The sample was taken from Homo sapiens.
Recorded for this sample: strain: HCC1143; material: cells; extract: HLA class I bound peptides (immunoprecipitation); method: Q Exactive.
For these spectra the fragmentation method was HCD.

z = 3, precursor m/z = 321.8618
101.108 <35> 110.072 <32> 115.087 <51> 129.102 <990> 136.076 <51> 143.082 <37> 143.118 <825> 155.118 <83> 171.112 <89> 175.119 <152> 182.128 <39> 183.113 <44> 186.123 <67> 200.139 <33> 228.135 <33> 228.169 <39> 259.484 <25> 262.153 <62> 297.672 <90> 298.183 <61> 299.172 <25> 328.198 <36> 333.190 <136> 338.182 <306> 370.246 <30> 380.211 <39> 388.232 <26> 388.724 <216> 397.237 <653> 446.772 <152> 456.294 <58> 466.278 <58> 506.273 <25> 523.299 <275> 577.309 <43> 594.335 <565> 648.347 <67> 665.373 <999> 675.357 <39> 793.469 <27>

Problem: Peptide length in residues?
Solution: 9 residues in total.

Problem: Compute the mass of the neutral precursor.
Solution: In daltons, 962.564, from (m/z − 1.00728) × 3.

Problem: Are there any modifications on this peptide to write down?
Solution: No, none.

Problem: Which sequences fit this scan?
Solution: {"AVKAAGKYR": 0.99}

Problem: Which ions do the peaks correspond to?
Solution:
- 101.108: Imm-K
- 115.087: internal-AA-CO
- 136.076: Imm-Y
- 143.082: internal-AA
- 143.118: a2
- 171.112: b2
- 175.119: y1
- 186.123: internal-GK
- 200.139: internal-KA
- 228.169: internal-VK
- 262.153: y4 2+
- 297.672: y5 2+
- 298.183: y8 3+
- 328.198: internal-KAAG
- 333.190: y6 2+
- 338.182: y2
- 370.246: b4
- 388.724: y7-NH3 2+
- 397.237: y7 2+
- 446.772: y8 2+
- 466.278: y3
- 506.273: y4-NH3
- 523.299: y4
- 577.309: y5-NH3
- 594.335: y5
- 648.347: y6-NH3
- 665.373: y6
- 793.469: y7